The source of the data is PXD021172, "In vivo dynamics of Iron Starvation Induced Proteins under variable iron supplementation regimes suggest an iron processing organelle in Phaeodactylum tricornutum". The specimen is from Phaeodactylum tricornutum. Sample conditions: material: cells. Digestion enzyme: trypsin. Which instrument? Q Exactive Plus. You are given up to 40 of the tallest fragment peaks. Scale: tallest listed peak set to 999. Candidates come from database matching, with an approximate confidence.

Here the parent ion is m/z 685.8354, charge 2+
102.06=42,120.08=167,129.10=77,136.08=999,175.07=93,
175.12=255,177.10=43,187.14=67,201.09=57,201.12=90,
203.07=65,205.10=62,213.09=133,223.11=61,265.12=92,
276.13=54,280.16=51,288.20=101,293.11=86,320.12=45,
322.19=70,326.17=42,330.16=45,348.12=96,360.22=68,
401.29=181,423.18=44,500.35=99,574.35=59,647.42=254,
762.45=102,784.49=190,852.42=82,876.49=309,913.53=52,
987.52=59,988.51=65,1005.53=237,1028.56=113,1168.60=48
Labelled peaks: [(102.06, "Imm-E"), (120.08, "Imm-F"), (136.08, "Imm-Y"), (175.07, "a2"), (175.12, "y1"), (203.07, "b2"), (265.12, "internal YE-CO"), (288.20, "y2"), (293.11, "internal YE"), (348.12, "b3-H2O"), (401.29, "y3"), (500.35, "y4"), (647.42, "y5"), (762.45, "y6"), (876.49, "y7"), (987.52, "y8-H2O"), (988.51, "y8-NH3"), (1005.53, "y8"), (1168.60, "y9")]
Call: DSYENDFVLLR
Confidence: very strong
Close rivals: -
Modifications: none; Chemical formula: C61H91N15O21; Monoisotopic mass: 1369.6514 Da; Precursor error: +3.5 ppm; Share of listed intensity explained: 69%; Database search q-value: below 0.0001; Organism: Phaeodactylum tricornutum; Neutral mass: 1369.656 Da